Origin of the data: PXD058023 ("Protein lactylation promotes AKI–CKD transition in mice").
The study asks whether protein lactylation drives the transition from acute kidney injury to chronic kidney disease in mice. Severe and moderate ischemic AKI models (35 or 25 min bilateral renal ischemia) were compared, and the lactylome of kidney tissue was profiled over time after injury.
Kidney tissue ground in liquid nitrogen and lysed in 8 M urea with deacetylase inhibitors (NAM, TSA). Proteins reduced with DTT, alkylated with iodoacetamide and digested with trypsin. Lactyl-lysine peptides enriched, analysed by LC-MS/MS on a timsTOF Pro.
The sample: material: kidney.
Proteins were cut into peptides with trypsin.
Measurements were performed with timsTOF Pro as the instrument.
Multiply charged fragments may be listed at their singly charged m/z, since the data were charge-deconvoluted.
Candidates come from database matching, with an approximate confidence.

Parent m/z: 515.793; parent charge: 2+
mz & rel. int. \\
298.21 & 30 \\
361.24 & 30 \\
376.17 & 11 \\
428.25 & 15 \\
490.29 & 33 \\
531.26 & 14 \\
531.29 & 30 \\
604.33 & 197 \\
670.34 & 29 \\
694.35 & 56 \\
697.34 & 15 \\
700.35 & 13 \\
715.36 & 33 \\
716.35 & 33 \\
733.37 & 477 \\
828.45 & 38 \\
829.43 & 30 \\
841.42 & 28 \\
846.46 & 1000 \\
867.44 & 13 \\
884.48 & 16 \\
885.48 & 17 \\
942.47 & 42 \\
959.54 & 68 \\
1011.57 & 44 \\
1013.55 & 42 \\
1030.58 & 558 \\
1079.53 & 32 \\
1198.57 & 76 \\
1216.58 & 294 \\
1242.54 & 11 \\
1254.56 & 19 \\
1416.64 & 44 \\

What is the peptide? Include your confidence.
ALLENEK[hydroxyisobutyryl]K, fairly high

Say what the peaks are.
361.24 -> y2; 490.29 -> y3; 604.33 -> y4; 733.37 -> y5; 846.46 -> y6; 959.54 -> y7; 298.21 -> b3; 670.34 -> b6; 884.48 -> b7; 715.36 -> y5-H2O; 716.35 -> y5-NH3; 828.45 -> y6-H2O; 829.43 -> y6-NH3; 867.44 -> b7-NH3; 1030.58 -> precursor; 885.48 -> b7 isotope